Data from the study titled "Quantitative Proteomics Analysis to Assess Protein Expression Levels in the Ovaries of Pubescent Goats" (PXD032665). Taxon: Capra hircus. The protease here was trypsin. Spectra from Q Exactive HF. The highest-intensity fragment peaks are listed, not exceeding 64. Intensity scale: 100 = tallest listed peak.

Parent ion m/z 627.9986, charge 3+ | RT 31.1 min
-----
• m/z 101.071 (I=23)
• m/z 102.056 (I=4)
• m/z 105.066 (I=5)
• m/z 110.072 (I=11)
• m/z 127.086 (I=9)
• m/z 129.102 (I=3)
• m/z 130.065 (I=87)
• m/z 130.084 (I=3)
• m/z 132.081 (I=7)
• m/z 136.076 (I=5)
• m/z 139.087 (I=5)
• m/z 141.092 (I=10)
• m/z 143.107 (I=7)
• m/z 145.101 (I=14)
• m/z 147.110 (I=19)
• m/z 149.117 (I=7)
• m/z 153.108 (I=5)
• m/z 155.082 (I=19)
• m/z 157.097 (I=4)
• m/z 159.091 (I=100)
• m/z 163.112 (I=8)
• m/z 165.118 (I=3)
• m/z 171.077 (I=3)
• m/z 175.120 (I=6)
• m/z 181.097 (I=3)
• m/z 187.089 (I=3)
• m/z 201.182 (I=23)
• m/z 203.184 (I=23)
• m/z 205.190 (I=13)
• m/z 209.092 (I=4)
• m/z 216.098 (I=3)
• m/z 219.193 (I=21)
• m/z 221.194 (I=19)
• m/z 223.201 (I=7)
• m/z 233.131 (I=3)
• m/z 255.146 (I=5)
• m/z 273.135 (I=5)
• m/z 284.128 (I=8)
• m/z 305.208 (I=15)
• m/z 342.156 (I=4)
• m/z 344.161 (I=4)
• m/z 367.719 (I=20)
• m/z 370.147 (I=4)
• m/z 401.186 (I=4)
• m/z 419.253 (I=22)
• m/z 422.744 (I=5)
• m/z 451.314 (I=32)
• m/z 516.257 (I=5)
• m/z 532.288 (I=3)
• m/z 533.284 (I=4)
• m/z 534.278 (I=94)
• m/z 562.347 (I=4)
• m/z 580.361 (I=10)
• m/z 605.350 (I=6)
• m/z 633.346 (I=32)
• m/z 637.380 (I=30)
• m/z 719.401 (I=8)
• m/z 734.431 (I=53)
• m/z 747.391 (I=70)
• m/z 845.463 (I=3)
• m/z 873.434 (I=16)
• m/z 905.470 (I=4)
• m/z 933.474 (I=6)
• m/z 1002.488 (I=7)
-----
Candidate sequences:
  [+304.2054]-NDVNWSQPGEK[+304.2054] | very high, 99%
Mods: an iTRAQ 8-plex tag on the N-terminus and an iTRAQ 8-plex tag on K11
Formula: C68[13C]14H128N22[15N]2O26
Theoretical neutral mass: 1880.9842 Da
Mass error: -5.4 ppm
Bonds covered: 9 of 10
Residues the ladder does not order: S6-Q7
Peak annotations: 451.314 y1; 580.361 y2; 637.380 y3; 734.431 y4; 367.719 y4^2; 419.253 b1; 534.278 b2; 633.346 b3; 747.391 b4; 933.474 b5; 562.347 y2-18; 845.463 y5-17; 422.744 y5-18^2; 1002.488 b6-18; 605.350 a3; 719.401 a4; 905.470 a5; 127.086 internal-PG-28; 155.082 internal-PG; 216.098 internal-SQ; 101.071 imm Q; 102.056 imm E; 159.091 imm W